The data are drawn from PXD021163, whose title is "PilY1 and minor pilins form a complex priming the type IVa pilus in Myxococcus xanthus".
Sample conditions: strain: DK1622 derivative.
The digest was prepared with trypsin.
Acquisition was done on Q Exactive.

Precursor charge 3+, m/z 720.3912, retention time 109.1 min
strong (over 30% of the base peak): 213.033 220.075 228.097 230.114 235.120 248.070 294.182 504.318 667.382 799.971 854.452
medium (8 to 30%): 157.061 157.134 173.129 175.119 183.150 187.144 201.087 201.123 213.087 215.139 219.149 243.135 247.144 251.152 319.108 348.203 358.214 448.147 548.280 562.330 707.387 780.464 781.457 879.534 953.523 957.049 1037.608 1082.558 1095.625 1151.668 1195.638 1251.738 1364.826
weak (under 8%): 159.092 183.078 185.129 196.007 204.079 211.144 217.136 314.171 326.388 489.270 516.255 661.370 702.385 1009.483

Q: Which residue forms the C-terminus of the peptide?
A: K, that is, lysine.

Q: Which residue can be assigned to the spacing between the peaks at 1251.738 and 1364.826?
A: Delta = 113.088; match: leucine or isoleucine (L/I) (residue mass 113.084).

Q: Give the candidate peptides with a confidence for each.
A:
#1 SC[Carbamidomethyl]AEIPHLTLGTVLYPLFK: 0.99

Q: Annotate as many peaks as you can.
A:
504.318: y4
248.070: b2
667.382: y5
220.075: a2
799.971: y14 2+
294.182: y2
780.464: y6
1251.738: y11
1037.608: y9
879.534: y7
448.147: b4
319.108: b3
358.214: int. PLF
348.203: int. IPH
1364.826: y12
1009.483: b9
314.171: int. AEI

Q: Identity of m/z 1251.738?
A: The annotation at m/z 1251.738 is y11, which stands for the last 11 residues (TLGTVLYPLFK), charge 1+.

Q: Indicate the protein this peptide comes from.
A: Uncharacterized protein (MXAN_1392, Q1DCH4), residues 201 to 219.

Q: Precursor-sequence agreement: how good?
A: We calculate m/z 720.3905, so the error is +1.0 ppm.